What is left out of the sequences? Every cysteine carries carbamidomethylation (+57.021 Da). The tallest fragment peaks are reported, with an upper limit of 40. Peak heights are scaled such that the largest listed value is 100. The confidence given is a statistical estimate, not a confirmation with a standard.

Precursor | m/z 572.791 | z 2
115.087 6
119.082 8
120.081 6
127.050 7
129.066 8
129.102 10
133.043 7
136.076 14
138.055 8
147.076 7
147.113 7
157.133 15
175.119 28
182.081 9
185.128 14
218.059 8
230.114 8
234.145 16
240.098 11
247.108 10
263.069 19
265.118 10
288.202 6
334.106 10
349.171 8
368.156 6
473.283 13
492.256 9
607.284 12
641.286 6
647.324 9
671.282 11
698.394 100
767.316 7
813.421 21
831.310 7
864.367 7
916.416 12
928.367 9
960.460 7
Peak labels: a2 at 157.133 | y1 at 175.119 | b2 at 185.128 | M(ox)D internal at 263.069 | y2 at 288.202 | AM(ox)D internal at 334.106 | y4 at 473.283 | y6 at 698.394 | y7 at 813.421 | y8 at 960.460
Ranked matches:
1. LAM(ox)DPQGQLR [high]
PTMs: oxidation on M3 | Calculated mass: 1143.5706 Da | Share of listed intensity explained: 47% | Cleavages seen: 6 of 9 | Precursor neutral mass: 1143.567 Da | Order not shown by the fragments: L1-A2, P5-Q6, G7-Q8

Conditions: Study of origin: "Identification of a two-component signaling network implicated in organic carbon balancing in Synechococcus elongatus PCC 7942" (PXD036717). Sampled organism(s): Synechococcus elongatus PCC 7942 = FACHB-805. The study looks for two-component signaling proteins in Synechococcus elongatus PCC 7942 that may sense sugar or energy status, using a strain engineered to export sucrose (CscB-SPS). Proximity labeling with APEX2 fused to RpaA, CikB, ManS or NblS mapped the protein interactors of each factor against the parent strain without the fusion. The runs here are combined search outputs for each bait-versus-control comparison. Recorded for this sample: strain: PCC 7942; material: cells; genotype: sucrose export strain (CscB-SPS); extract: streptavidin-enriched biotinylated proteins; comparison: RpaA-APEX2 bait versus parent strain without fusion. Cleavage enzyme: trypsin. The data come from Q Exactive. Processing: isotope clusters collapsed and converted to charge 1; other peaks left as measured.